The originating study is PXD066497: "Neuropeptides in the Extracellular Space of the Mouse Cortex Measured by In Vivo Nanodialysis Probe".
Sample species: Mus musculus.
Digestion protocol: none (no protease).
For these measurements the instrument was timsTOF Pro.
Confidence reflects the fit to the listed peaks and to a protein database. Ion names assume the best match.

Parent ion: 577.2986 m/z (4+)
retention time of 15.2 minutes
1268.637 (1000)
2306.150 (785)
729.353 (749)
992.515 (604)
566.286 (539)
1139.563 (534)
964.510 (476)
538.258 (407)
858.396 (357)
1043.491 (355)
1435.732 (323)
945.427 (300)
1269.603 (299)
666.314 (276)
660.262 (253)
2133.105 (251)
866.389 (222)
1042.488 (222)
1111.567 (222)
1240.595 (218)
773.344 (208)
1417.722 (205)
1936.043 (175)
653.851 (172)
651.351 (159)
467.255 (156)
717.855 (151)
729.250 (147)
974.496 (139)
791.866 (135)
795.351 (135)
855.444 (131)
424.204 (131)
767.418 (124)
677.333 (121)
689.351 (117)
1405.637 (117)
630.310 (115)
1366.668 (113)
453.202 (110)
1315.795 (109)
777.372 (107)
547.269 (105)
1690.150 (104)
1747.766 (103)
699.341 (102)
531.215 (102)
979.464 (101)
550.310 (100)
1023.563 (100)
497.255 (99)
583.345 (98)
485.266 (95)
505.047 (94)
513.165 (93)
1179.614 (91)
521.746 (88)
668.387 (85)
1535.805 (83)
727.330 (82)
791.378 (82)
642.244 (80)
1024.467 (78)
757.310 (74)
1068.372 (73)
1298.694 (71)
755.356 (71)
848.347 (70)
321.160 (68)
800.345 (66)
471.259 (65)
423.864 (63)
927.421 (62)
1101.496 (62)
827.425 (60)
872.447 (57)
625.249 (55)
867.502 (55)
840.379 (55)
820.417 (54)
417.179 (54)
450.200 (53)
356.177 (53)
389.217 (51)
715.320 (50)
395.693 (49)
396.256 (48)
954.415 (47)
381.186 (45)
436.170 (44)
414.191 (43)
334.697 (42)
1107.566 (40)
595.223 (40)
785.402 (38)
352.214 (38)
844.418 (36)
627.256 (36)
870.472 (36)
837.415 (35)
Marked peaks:
| m/z | ion |
|---|---|
| 2306.150 | prec |
| 538.258 | y4 |
| 666.314 | y5 |
| 660.262 | b5 |
| 2133.105 | y18 |
| 866.389 | y7 |
| 773.344 | b6 |
| 1417.722 | y12-NH3 |
| 653.851 | y11^2+ |
| 795.351 | y6 |
| 767.418 | y13^2+ |
| 531.215 | b4 |
| 979.464 | y8 |
| 642.244 | b5-H2O |
| 321.160 | y2-NH3 |
| 417.179 | b3 |
| 450.200 | y3-NH3 |
| 1107.566 | y9 |
ID: [Acetyl]-MDKNELVQKAKLAEQAERY (near certain)
Mass error: -3.6 ppm
Share of listed intensity explained: 23%
Bonds covered: 12 of 18
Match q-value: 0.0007
Neutral mass: 2305.165 Da
Order not fixed by the main ion series: D2-K3, V7-Q8, K9-A10, A16-Y19